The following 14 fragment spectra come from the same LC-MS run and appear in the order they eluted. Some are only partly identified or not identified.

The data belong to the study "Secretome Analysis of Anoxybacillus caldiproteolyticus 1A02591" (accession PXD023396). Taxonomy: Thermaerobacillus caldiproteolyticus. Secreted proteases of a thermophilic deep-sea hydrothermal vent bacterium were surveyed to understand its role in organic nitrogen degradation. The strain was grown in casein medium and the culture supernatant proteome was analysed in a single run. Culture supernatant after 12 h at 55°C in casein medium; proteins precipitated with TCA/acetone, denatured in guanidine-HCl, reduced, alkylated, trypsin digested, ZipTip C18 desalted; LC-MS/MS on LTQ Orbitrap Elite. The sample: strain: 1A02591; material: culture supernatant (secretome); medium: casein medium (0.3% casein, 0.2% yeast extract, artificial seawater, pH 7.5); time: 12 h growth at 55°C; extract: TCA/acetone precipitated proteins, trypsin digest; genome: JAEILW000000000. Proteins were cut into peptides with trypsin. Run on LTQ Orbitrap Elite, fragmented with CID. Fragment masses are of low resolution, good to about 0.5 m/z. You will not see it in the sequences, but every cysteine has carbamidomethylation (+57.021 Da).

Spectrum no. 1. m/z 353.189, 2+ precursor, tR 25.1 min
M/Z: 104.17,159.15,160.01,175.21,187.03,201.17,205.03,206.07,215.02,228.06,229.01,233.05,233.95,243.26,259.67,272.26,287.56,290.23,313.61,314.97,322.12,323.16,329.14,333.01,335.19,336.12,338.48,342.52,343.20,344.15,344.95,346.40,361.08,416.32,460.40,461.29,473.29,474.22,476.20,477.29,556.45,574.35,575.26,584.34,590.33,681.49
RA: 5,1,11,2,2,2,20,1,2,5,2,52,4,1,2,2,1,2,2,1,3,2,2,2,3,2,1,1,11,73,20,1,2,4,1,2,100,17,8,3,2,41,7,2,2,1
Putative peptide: MTGAGLR
Estimated confidence: 98%
PTMs: none | Monoisotopic mass: 704.3639 Da
Assigned peaks: 175.21 [y_1] | 205.03 [a_2] | 233.05 [b_2] | 343.20 [b_4-H2O] | 344.15 [prec-H2O^2] | 361.08 [b_4] | 416.32 [y_4] | 473.29 [y_5] | 474.22 [y_5+i] | 574.35 [y_6] | 575.26 [y_6+i]

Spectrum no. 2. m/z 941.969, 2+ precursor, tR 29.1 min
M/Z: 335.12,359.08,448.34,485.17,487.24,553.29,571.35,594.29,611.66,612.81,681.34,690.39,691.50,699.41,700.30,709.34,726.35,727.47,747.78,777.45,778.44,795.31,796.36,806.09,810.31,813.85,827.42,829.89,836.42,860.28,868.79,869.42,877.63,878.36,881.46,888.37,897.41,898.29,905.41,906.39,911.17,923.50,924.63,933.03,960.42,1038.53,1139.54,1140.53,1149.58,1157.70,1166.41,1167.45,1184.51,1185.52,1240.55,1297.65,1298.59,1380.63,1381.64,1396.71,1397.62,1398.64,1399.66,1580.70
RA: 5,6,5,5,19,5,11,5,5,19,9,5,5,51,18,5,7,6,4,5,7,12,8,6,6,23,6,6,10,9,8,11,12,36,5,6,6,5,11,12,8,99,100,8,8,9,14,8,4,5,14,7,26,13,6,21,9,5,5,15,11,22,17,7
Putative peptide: AGENITGTTDSHPDAIRK
Estimated confidence: 99%
PTMs: none | Monoisotopic mass: 1881.9181 Da
Assigned peaks: 485.17 [b_5] | 487.24 [y_4] | 681.34 [y_6-H2O] | 699.41 [y_6] | 700.30 [y_6+i] | 726.35 [b_8-H2O] | 813.85 [y_15^2] | 827.42 [b_9-H2O] | 836.42 [y_7] | 878.36 [y_16^2] | 897.41 [y_17-H2O^2] | 905.41 [y_8-H2O] | 906.39 [y_17^2 or y_8-NH3] | 923.50 [y_8] | 933.03 [prec-H2O^2] | 960.42 [b_10] | 1038.53 [y_9] | 1139.54 [y_10] | 1140.53 [y_10+i] | 1166.41 [b_12-H2O] | 1184.51 [b_12] | 1185.52 [b_12+i] | 1240.55 [y_11] | 1297.65 [y_12] | 1298.59 [y_12+i] | 1380.63 [y_13-H2O] | 1396.71 [b_14] | 1397.62 [b_14+i] | 1398.64 [y_13] | 1399.66 [y_13+i] | 1580.70 [b_16]

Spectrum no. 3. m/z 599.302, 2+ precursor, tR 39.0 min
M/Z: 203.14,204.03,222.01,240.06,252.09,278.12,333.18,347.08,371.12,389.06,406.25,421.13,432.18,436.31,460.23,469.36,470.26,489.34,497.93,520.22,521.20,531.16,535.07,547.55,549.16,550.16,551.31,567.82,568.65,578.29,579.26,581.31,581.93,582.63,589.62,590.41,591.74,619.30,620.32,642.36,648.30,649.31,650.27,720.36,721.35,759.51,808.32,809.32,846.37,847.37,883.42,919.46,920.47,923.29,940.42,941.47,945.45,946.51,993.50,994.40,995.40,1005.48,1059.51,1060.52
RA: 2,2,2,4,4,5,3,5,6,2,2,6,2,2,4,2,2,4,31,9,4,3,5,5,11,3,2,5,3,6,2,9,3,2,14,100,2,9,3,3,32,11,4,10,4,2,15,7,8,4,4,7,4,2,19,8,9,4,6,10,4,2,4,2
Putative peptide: EKGYTVVMDR
Estimated confidence: 98%
PTMs: none | Monoisotopic mass: 1196.5860 Da
Assigned peaks: 240.06 [b_2-H2O] | 421.13 [y_3] | 460.23 [b_4-H2O] | 520.22 [y_4] | 521.20 [y_4+i] | 579.26 [b_5] | 590.41 [prec-H2O^2] | 619.30 [y_5] | 620.32 [y_5+i] | 720.36 [y_6] | 721.35 [y_6+i] | 883.42 [y_7] | 940.42 [y_8] | 941.47 [y_8+i] | 1005.48 [b_9-H2O]

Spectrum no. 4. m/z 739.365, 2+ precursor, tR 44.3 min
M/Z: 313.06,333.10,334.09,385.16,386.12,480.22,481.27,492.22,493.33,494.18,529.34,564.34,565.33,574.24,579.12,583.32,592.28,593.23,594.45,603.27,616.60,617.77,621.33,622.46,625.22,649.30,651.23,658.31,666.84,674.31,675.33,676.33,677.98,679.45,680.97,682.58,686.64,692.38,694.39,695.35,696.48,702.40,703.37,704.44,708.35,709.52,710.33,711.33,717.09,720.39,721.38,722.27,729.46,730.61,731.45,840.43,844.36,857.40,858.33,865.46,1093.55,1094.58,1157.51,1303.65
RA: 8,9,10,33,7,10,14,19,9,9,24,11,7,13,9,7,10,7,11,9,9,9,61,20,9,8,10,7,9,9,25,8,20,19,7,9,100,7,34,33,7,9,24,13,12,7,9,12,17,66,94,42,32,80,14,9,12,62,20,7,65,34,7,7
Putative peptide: RIDGYHDEAVFR
Estimated confidence: 45%
Assigned peaks: 385.16 [b_3] | 386.12 [b_3+i] | 492.22 [y_4] | 529.34 [b_9^2] | 603.27 [y_5-H2O] | 621.33 [y_5] | 622.46 [y_5+i] | 730.61 [prec-H2O^2] | 840.43 [b_7-NH3] | 857.40 [b_7] | 858.33 [b_7+i] | 1093.55 [y_9] | 1094.58 [y_9+i]

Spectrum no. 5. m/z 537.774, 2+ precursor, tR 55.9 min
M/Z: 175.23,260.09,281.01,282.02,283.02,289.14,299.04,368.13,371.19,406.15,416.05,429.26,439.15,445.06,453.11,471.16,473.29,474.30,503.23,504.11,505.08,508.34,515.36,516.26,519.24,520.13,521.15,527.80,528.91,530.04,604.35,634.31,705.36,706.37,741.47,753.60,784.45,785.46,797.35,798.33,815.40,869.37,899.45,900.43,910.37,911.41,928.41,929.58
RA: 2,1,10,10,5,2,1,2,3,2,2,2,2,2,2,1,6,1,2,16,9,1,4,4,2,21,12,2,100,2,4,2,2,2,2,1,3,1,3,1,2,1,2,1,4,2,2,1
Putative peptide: EGFHMNVIK
Estimated confidence: 95%
PTMs: none | Monoisotopic mass: 1073.5328 Da
Assigned peaks: 371.19 [y_6^2] | 528.91 [prec-H2O^2] | 604.35 [y_5] | 741.47 [y_6] | 797.35 [b_7-H2O] | 910.37 [b_8-H2O]

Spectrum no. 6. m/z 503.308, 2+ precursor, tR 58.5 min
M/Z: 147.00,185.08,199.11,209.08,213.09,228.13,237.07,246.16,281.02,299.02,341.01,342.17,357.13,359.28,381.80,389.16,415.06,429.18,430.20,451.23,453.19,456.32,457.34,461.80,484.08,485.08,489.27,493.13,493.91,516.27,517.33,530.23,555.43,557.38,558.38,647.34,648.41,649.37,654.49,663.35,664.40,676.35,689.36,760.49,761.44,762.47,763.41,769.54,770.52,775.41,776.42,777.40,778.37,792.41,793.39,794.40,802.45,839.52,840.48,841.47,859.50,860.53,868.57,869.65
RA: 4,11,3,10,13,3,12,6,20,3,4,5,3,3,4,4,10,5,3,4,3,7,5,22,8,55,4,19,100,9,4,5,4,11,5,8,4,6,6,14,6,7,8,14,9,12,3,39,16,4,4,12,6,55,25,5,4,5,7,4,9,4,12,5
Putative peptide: HVDVPVIVK
Estimated confidence: 95%
PTMs: none | Monoisotopic mass: 1004.6019 Da
Assigned peaks: 209.08 [a_2] | 228.13 [y_2-H2O] | 237.07 [b_2] | 246.16 [y_2] | 359.28 [y_3] | 451.23 [b_4] | 493.91 [prec-H2O^2] | 530.23 [b_5-H2O] | 555.43 [y_5] | 647.34 [b_6] | 648.41 [b_6+i] | 654.49 [y_6] | 760.49 [b_7] | 761.44 [b_7+i] | 769.54 [y_7] | 770.52 [y_7+i] | 859.50 [b_8] | 860.53 [b_8+i] | 868.57 [y_8] | 869.65 [y_8+i]

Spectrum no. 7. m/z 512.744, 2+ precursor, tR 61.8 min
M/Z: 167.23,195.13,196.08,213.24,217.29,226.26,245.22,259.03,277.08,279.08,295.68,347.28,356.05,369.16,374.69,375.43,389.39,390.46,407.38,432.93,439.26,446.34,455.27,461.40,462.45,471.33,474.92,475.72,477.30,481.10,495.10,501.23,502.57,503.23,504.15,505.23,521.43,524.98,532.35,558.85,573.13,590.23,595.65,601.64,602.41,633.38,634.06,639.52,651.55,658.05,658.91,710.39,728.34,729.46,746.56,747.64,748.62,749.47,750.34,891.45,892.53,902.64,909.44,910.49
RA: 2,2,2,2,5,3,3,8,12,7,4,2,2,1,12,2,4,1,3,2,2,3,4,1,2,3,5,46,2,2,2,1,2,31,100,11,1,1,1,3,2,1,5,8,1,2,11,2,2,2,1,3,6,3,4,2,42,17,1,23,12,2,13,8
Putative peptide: no confident match

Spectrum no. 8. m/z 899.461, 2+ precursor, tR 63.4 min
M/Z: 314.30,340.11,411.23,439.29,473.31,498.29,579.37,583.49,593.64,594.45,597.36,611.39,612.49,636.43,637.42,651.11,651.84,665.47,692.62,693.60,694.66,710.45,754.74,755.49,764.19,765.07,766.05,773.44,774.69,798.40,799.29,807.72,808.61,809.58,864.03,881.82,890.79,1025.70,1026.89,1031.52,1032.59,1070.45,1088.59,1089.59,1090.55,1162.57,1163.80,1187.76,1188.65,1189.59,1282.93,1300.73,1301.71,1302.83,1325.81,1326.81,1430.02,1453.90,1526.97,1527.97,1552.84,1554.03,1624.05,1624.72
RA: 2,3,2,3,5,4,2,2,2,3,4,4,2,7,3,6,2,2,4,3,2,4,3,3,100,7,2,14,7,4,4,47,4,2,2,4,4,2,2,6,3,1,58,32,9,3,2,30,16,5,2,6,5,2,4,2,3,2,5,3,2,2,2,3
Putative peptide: ALSPEIVGEEHYQVAR
Estimated confidence: 99%
PTMs: none | Monoisotopic mass: 1796.9057 Da
Assigned peaks: 473.31 [y_4] | 498.29 [b_5] | 611.39 [b_6] | 636.43 [y_5] | 637.42 [y_5+i] | 651.11 [y_11^2] | 710.45 [b_7] | 764.19 [y_13^2] | 773.44 [y_6] | 807.72 [y_14^2] | 864.03 [y_15^2] | 1025.70 [b_10] | 1026.89 [b_10+i] | 1031.52 [y_8] | 1032.59 [y_8+i] | 1088.59 [y_9] | 1089.59 [y_9+i] | 1162.57 [b_11] | 1187.76 [y_10] | 1188.65 [y_10+i] | 1300.73 [y_11] | 1301.71 [y_11+i] | 1325.81 [b_12] | 1326.81 [b_12+i] | 1552.84 [b_14] | 1554.03 [b_14+i]

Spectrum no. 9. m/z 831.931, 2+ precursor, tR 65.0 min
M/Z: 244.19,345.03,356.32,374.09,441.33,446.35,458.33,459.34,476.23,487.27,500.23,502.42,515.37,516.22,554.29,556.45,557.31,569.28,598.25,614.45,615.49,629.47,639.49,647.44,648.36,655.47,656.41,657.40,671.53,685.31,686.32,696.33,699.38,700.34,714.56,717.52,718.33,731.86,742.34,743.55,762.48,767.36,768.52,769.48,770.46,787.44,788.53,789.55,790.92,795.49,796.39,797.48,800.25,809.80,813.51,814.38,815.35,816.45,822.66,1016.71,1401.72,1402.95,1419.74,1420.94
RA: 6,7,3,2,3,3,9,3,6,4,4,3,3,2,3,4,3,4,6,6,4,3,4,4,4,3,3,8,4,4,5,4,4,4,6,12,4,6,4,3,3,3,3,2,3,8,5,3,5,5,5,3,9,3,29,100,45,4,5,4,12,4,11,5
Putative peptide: EAPIHVSNVM(+15.99)PLDPK
Estimated confidence: 90%
PTMs: oxidation on M10 | Monoisotopic mass: 1661.8447 Da
Assigned peaks: 244.19 [y_2] | 569.28 [y_5] | 629.47 [b_6-H2O] | 647.44 [b_6] | 699.38 [y_6-NH3] | 1401.72 [b_13-H2O] | 1419.74 [b_13]

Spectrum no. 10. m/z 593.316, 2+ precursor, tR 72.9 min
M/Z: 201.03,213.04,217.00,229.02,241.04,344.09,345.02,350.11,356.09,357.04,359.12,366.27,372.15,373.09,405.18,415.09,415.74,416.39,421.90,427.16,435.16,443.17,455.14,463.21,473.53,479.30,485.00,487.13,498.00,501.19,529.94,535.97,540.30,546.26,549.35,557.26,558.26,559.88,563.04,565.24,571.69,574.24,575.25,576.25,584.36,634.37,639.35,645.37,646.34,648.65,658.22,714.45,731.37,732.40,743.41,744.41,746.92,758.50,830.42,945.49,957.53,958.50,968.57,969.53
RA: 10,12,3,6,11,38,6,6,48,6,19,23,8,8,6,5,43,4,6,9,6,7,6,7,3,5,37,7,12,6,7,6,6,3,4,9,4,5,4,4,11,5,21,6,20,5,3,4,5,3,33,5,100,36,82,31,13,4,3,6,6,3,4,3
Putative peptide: unknown

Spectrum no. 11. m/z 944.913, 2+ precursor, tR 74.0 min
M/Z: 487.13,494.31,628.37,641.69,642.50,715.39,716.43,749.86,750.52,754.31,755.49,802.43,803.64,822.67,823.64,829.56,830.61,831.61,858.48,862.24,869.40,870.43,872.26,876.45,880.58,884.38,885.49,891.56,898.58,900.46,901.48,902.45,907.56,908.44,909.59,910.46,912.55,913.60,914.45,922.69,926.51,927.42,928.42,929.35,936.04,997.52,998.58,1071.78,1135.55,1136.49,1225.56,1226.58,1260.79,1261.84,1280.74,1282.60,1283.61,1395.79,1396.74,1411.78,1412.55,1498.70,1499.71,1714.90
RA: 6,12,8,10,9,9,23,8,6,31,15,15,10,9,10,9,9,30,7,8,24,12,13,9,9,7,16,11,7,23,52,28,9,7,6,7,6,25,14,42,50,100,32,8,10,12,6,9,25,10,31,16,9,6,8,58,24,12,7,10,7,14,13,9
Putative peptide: GGIYSEGPMKDMEFGDR
Estimated confidence: 99%
PTMs: none | Monoisotopic mass: 1887.8131 Da
Assigned peaks: 494.31 [y_4] | 749.86 [y_13^2] | 754.31 [y_6] | 755.49 [y_6+i] | 831.61 [y_14^2] | 869.40 [y_7] | 870.43 [y_7+i] | 907.56 [y_16-H2O^2] | 936.04 [prec-H2O^2] | 997.52 [y_8] | 998.58 [y_8+i] | 1135.55 [b_11] | 1136.49 [b_11+i] | 1225.56 [y_10] | 1226.58 [y_10+i] | 1282.60 [y_11] | 1283.61 [y_11+i] | 1411.78 [y_12] | 1498.70 [y_13] | 1499.71 [y_13+i] | 1714.90 [b_16]

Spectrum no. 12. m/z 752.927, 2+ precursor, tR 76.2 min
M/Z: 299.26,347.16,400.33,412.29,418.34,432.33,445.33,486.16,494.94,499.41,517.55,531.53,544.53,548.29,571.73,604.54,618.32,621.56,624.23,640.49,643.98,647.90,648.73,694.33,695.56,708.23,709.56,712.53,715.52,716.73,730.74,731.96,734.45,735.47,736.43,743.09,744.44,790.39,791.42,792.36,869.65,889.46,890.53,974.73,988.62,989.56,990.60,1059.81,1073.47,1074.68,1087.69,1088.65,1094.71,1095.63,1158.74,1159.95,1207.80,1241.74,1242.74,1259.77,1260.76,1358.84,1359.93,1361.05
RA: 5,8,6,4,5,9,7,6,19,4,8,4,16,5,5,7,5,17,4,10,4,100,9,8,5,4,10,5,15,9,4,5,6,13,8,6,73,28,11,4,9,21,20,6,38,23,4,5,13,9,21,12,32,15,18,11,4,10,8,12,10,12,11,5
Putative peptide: RYANIGDVVVATVK
Estimated confidence: 99%
PTMs: none | Monoisotopic mass: 1503.8409 Da
Assigned peaks: 347.16 [y_3] | 400.33 [y_4-H2O] | 418.34 [y_4] | 445.33 [b_8^2] | 494.94 [b_9^2] | 499.41 [y_5-H2O] | 517.55 [y_5] | 544.53 [b_10^2] | 618.32 [b_5] | 715.52 [y_7] | 790.39 [b_7] | 791.42 [b_7+i] | 869.65 [y_9-H2O] | 889.46 [b_8] | 988.62 [b_9] | 989.56 [b_9+i] | 1087.69 [b_10] | 1088.65 [b_10+i] | 1158.74 [b_11] | 1241.74 [b_12-H2O] | 1259.77 [b_12] | 1260.76 [b_12+i] | 1358.84 [b_13] | 1359.93 [b_13+i]

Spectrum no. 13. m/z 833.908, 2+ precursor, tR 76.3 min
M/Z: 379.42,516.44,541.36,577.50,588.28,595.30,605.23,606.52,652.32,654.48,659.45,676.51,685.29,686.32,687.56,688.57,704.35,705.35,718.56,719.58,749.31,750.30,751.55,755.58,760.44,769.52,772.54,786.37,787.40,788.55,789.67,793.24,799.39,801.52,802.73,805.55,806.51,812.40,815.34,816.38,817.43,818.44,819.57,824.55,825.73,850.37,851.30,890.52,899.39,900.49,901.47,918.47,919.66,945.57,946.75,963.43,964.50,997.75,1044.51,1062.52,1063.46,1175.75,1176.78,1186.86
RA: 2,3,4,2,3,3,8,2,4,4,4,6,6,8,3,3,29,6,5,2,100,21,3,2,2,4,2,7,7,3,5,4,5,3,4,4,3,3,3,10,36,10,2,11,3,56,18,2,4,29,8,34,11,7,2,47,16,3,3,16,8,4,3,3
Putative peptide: AYGAELVLTPGSEGM(+15.99)R
Estimated confidence: 99%
PTMs: oxidation on M15 | Monoisotopic mass: 1665.8032 Da
Assigned peaks: 595.30 [y_5] | 605.23 [b_6] | 652.32 [y_6] | 686.32 [b_7-H2O] | 704.35 [b_7] | 705.35 [b_7+i] | 749.31 [y_7] | 750.30 [y_7+i] | 799.39 [b_8-H2O] | 817.43 [b_8] | 818.44 [b_8+i] | 850.37 [y_8] | 851.30 [y_8+i] | 890.52 [a_9] | 900.49 [b_9-H2O] | 901.47 [b_9-H2O+i] | 918.47 [b_9] | 919.66 [b_9+i] | 963.43 [y_9] | 964.50 [y_9+i] | 1062.52 [y_10] | 1063.46 [y_10+i]

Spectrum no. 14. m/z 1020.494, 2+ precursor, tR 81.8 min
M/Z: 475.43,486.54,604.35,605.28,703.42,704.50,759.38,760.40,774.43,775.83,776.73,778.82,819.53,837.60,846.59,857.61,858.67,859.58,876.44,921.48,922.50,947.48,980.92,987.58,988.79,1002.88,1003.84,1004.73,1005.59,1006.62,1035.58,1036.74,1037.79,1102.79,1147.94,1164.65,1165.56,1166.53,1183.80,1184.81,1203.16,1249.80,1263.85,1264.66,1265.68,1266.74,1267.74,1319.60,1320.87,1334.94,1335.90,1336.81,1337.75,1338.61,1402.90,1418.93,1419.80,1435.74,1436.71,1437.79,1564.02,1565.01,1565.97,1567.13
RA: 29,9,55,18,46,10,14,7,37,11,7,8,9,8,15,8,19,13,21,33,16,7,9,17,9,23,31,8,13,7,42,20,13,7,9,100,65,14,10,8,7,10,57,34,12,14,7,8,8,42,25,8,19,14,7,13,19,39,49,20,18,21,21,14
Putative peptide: GGSFQQTAVENFAVESNVR
Estimated confidence: 99%
PTMs: none | Monoisotopic mass: 2038.9708 Da
Assigned peaks: 475.43 [y_4] | 604.35 [y_5] | 605.28 [b_6] | 703.42 [y_6] | 704.50 [y_6+i] | 759.38 [b_8-H2O] | 774.43 [y_7] | 837.60 [y_15-H2O^2] | 846.59 [y_15^2] | 876.44 [b_9] | 921.48 [y_8] | 922.50 [y_8+i] | 987.58 [b_10-H2O] | 1005.59 [b_10] | 1006.62 [b_10+i] | 1035.58 [y_9] | 1036.74 [y_9+i] | 1164.65 [y_10] | 1165.56 [y_10+i] | 1263.85 [y_11] | 1264.66 [y_11+i] | 1266.74 [b_12] | 1267.74 [b_12+i] | 1319.60 [b_13-H2O] | 1334.94 [y_12] | 1335.90 [y_12+i] | 1337.75 [b_13] | 1338.61 [b_13+i] | 1435.74 [y_13] | 1436.71 [b_14] | 1437.79 [b_14+i]